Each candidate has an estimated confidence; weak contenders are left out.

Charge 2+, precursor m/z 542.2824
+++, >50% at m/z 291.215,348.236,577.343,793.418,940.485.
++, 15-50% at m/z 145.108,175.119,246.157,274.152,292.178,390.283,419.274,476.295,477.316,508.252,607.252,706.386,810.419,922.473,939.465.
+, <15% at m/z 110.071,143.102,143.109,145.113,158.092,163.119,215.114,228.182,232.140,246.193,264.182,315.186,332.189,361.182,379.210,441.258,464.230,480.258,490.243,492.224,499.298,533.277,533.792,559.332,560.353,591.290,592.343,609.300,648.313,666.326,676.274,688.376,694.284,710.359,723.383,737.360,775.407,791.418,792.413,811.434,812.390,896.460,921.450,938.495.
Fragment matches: [(291.215, "y1 +K(+144.10)"), (390.283, "y2 +V"), (477.316, "y3 +S"), (592.343, "y4 +D"), (723.383, "y5 +M"), (810.419, "y6 +S"), (274.152, "b1 +(+144.10)-E"), (361.182, "b2 +S"), (492.224, "b3 +M"), (607.252, "b4 +D"), (694.284, "b5 +S"), (676.274, "b5-H2O"), (246.157, "a1"), (464.230, "a3"), (533.277, "prec-H2O^2"), (145.108, "intact tag")]
Putative peptide: (+144.10)-ESMDSVK(+144.10)
Certainty: 0.99
Modifications: an iTRAQ 4-plex tag on the N-terminus and an iTRAQ 4-plex tag on K7 | Molecular formula: C39[13C]6H78N10[15N]2O16S | Mass error: -1.8 ppm | Backbone bonds with an ion: 6 of 6 | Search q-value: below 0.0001 | From protein: Sulfhydryl oxidase 2 (Qsox2, Q3TMX7) | Location: 483-489 | Taxon: Mus musculus

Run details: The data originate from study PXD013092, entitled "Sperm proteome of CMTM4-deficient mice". The analysed material came from Mus musculus. Experimental condition: material: sperm; itraq mix: Cmtm4 knockout and wild type. Digestion was done with trypsin. MS/MS acquired on Q Exactive.